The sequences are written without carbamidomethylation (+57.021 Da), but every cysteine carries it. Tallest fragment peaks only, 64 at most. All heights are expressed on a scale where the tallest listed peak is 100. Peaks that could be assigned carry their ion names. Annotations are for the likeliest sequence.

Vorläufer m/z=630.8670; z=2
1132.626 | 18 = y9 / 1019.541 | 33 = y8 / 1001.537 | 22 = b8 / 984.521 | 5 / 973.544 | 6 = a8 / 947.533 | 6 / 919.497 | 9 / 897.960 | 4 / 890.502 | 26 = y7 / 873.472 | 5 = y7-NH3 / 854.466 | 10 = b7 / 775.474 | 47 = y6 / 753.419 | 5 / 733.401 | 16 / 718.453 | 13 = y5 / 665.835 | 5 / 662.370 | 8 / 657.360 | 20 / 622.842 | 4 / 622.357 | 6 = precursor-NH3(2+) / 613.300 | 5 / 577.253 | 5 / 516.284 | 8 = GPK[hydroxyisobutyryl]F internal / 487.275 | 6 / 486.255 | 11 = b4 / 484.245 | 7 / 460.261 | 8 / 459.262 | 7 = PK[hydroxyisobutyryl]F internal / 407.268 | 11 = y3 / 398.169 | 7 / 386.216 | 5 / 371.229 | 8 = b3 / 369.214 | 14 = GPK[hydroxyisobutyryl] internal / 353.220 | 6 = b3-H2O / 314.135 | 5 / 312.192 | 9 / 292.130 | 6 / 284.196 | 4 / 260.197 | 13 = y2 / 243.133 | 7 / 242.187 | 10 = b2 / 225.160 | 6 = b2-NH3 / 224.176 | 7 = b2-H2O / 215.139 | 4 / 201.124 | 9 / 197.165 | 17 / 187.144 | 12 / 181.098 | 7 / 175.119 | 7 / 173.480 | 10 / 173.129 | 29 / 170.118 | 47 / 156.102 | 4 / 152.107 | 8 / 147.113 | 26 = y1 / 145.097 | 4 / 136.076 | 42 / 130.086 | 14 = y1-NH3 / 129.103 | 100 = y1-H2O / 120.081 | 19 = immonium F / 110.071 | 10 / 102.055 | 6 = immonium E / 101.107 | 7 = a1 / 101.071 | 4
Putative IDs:
1. KLEDGPK[hydroxyisobutyryl]FLK (90%)
Theoretical neutral mass: 1259.7125 Da
Cleavages seen: 8 of 9
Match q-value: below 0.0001
Protein: Elongation factor 1-alpha 1 (Eef1a1, P10126)
Position in protein: 386-395
Species: Mus musculus

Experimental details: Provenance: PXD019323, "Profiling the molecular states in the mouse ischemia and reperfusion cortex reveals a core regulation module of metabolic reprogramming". Organism(s): Mus musculus. The study examines how lactate accumulating during the ischemia stage of ischemic stroke affects brain injury through protein lysine lactylation. Label-free proteome and lactylproteome profiling compared mouse ischemic cortex from sham mice, mice after 6 h ischemia, and mice after 1.5 h ischemia plus 24 h reperfusion, with three replicates per group. The peptides result from digestion with trypsin. MS2 spectra: HCD, acquired on Q Exactive Plus.